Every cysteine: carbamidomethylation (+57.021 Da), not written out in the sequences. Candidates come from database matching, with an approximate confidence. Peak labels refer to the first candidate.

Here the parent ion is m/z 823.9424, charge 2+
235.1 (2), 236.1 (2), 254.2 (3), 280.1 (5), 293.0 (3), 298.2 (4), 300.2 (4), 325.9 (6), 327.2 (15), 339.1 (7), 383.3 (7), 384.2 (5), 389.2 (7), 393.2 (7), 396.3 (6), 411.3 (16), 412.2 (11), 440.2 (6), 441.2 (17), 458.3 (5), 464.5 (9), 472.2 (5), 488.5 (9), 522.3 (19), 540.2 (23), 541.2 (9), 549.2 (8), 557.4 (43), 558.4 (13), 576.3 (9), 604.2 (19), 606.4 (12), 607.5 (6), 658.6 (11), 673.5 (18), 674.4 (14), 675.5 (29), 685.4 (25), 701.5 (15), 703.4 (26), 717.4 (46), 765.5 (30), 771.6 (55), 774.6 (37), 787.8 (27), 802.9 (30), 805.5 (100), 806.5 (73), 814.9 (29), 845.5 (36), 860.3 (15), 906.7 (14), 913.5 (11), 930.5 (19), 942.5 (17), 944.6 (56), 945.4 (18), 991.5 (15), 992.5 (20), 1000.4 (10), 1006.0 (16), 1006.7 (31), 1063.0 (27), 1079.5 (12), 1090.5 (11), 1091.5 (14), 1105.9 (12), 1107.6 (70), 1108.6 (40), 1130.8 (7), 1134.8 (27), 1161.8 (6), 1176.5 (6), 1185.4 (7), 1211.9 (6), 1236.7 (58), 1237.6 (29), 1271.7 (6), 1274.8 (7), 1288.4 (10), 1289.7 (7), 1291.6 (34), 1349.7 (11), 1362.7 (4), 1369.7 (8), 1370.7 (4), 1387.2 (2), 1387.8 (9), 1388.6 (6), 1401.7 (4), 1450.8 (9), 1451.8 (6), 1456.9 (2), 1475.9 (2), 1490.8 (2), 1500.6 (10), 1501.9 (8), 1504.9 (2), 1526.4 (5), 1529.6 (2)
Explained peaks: 280.1 b3-H2O+ | 298.2 b3+ | 383.3 a4+ | 393.2 b4-H2O+ | 411.3 b4+ | 522.3 b5-H2O+ | 540.2 b5+ | 541.2 b5+ iso1 | 557.4 y5+ | 558.4 y5+ iso1 | 675.5 y11++ or a6+ | 685.4 b6-H2O+ | 703.4 b6+ | 717.4 y6+ | 774.6 y13++ | 814.9 parent-H2O++ | 845.5 y7+ | 913.5 b8-NH3+ | 930.5 b8+ | 944.6 y8+ | 945.4 y8+ iso1 | 1090.5 b9+ | 1107.6 y9+ | 1108.6 y9+ iso1 | 1236.7 y10+ | 1237.6 y10+ iso1 | 1271.7 b11-NH3+ | 1349.7 y11+ | 1369.7 b12-H2O+ | 1387.8 b12+ | 1450.8 y12+ | 1451.8 y12+ iso1
Ranked matches: {"VPTIEYVQCPTVIK": 0.99}
Modifications: only the fixed ones; Theoretical neutral mass: 1645.8749 Da; Backbone bonds with an ion: 10 of 13; From protein: Actin-like protein ARP9 (ARP9, Q05123); Protein positions: 395-408; Specificity: one end was not made by the enzyme; Order not shown by the fragments: P10-V12, I13-K14

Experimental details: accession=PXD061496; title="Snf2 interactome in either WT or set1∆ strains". The sample was taken from Saccharomyces cerevisiae. Sample details: material: Snf2-GFP affinity purification; extract: GFP nanobody pull-down, in-gel trypsin digest. Proteolysis: trypsin. The measurements were made on Orbitrap Fusion. Fragment tolerance: 0.5 m/z.